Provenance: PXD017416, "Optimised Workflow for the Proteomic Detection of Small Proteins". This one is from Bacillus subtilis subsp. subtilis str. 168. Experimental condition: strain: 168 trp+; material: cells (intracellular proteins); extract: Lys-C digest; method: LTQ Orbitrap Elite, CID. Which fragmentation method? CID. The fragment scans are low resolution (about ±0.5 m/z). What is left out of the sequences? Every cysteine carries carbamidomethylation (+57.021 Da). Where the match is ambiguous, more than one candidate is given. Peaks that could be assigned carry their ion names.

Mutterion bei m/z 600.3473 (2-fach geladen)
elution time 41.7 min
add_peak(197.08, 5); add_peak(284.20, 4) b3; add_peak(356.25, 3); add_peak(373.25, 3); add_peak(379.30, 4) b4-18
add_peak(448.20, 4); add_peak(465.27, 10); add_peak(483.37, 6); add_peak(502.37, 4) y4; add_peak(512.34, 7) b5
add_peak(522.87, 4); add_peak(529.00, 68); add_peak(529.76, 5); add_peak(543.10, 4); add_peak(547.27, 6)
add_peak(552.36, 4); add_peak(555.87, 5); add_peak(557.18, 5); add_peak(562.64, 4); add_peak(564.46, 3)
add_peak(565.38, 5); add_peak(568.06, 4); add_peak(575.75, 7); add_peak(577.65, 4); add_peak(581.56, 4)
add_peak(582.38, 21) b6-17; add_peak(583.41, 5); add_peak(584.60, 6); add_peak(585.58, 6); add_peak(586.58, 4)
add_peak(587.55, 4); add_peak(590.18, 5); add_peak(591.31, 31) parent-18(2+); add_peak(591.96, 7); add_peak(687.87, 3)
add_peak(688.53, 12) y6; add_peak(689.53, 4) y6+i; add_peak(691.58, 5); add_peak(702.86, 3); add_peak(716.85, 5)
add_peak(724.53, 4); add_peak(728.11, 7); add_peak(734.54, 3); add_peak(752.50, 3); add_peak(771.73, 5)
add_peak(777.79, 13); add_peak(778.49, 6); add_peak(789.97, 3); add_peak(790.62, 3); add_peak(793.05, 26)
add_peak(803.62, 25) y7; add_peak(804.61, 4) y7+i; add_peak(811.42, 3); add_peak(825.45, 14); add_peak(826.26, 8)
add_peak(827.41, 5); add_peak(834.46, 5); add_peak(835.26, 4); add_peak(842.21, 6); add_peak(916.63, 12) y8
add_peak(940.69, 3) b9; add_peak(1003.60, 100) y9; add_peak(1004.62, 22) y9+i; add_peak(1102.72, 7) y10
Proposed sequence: PVSLDSVELIK
Certainty: high
Chemical formula: C54H94N12O18
Calculated mass: 1198.6809 Da
Precursor neutral mass: 1198.680 Da
Order not fixed by the main ion series: S6-V7, E8-L9, I10-K11